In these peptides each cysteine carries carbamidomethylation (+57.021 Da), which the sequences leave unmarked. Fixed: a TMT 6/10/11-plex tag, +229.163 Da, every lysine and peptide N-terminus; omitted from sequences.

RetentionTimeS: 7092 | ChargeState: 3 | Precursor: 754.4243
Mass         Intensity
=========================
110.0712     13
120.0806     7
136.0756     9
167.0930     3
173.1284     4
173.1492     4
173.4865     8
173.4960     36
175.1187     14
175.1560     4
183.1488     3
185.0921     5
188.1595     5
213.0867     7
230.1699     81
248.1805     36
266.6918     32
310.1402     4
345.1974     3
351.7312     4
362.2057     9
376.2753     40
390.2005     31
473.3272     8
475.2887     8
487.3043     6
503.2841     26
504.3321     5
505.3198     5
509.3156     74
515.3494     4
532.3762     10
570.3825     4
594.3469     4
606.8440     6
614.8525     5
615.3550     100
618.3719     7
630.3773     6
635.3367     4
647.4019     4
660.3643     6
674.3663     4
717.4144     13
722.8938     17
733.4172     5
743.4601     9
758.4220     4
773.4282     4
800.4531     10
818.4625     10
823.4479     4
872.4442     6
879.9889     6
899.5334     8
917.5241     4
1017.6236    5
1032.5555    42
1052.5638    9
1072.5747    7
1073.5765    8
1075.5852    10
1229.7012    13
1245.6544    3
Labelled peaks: 376.2753 = y1, 532.3762 = y2, 266.6918 = y2 2+, 647.4019 = y3, 1017.6236 = y7, 509.3156 = y7 2+, 1229.7012 = y9, 615.3550 = y9 2+, 823.4479 = y13 2+, 879.9889 = y14 2+, 390.2005 = b1, 503.2841 = b2, 717.4144 = b4, 818.4625 = b5, 917.5241 = b6, 1032.5555 = b7, 515.3494 = y2-NH3, 630.3773 = y3-NH3, 743.4601 = y4-NH3, 606.8440 = y9-NH3 2+, 800.4531 = b5-H2O, 362.2057 = a1, 475.2887 = a2, 185.0921 = int DP-CO, 213.0867 = int DP, 230.1699 = cleaved tag
Leading candidate: CILTTVDPDTGVIDRK (very strong)
Mods: only the fixed ones | Calculated mass: 2260.2503 Da | Mass error: +0.4 ppm | Intensity explained: 65% | Cleavages seen: 11 of 15 | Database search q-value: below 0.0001 | Precursor neutral mass: 2260.251 Da

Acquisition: Species sampled: Sus scrofa domesticus. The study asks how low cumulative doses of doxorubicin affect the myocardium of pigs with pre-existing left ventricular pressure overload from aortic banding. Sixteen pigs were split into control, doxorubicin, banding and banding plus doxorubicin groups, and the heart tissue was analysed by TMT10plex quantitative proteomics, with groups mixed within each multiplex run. Sample details: strain: Large White; material: myocardial tissue. Digestion protease: trypsin. Fragmentation by HCD; spectra measured on Orbitrap Fusion.